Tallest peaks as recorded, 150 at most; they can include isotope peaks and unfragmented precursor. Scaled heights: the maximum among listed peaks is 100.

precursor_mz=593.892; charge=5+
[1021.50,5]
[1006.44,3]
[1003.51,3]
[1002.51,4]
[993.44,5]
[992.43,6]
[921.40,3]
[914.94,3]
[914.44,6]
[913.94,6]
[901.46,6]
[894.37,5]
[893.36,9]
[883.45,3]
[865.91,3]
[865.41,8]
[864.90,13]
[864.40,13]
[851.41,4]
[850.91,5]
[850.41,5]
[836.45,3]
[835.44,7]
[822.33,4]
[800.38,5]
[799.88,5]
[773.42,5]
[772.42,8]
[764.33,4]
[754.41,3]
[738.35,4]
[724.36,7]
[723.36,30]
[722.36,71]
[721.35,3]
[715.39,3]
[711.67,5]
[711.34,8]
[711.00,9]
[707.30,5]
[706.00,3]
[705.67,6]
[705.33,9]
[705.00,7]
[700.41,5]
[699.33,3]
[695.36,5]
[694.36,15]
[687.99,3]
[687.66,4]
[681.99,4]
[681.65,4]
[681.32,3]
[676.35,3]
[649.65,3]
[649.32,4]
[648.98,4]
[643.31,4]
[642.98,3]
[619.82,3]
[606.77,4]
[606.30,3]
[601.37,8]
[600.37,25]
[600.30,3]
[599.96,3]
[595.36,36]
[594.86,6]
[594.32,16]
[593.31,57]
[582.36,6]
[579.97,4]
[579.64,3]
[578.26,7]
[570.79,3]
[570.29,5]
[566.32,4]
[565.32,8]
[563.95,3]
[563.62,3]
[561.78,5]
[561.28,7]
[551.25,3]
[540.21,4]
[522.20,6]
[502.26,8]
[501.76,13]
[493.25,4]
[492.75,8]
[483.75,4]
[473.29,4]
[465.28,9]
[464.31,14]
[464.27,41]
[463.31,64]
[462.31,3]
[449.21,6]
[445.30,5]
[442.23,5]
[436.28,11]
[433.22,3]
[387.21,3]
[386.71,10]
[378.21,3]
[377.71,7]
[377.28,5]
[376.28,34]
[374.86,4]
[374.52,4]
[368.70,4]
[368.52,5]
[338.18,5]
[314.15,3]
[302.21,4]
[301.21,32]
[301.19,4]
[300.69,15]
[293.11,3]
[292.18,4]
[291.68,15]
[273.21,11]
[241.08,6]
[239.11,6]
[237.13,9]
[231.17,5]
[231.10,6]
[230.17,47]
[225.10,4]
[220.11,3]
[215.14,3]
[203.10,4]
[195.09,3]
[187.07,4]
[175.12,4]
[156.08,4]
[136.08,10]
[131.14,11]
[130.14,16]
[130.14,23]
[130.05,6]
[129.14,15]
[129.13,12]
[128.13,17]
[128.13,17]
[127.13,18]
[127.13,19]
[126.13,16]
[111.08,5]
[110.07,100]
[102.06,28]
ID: unassigned
Observed mass: 2964.424 Da

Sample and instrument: The sample was obtained from Mus musculus. The sample: strain: C57BL/6 background; material: tibialis anterior muscle; health: mixed: healthy and Duchenne muscular dystrophy models; time: 80 weeks of age; multiplexed genotypes: wild type, mdx, mdx52 (3 mice each); fraction: IEF fraction 38. The digest was prepared with trypsin. MS2 spectra: HCD, acquired on Q Exactive.